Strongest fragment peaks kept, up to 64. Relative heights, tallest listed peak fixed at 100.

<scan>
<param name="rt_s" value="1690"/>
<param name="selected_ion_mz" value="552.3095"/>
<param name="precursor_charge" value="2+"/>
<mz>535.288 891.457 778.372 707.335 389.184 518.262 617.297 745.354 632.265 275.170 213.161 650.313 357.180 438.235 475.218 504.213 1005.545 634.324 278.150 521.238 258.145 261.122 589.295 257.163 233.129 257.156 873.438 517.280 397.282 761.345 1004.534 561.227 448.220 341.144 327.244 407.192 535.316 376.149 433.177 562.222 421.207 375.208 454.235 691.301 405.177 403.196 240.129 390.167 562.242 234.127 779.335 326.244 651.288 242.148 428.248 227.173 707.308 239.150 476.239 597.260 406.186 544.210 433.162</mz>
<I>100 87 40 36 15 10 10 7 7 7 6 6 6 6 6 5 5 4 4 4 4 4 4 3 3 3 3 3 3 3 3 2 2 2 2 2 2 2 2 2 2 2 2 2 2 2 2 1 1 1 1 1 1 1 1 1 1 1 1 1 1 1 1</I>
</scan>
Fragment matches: 275.170 is y2, 438.235 is y3, 535.288 is y4, 650.313 is y5, 707.335 is y6, 778.372 is y7, 891.457 is y8, 1004.534 is y9, 213.161 is b2, 326.244 is b3, 397.282 is b4, 258.145 is y2-NH3, 421.207 is y3-NH3, 517.280 is y4-H2O, 518.262 is y4-NH3, 761.345 is y7-NH3, 873.438 is y8-H2O, 233.129 is int. PY-CO, 242.148 is int. LAG, 261.122 is int. PY, 341.144 is int. AGDP, 376.149 is int. DPY, 389.184 is int. PYQ
Rank 1: VILAGDPYQK
How sure: 99%
Modifications: none
Elemental formula: C51H82N12O15
Precursor error: +2.0 ppm
Source protein: Ferrochelatase (hemH, B8GW40)
Position in protein: 199-208
Organism: Caulobacter vibrioides
Precursor neutral mass: 1102.604 Da
Stretches of unproven order: Q9-K10

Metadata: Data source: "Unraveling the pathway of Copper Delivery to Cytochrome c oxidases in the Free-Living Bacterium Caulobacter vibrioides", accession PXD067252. The biological source of the sample is Caulobacter vibrioides NA1000. The sample: strain: NA1000; material: whole cells. The peptides come from proteins digested with trypsin. Instrument | timsTOF Pro.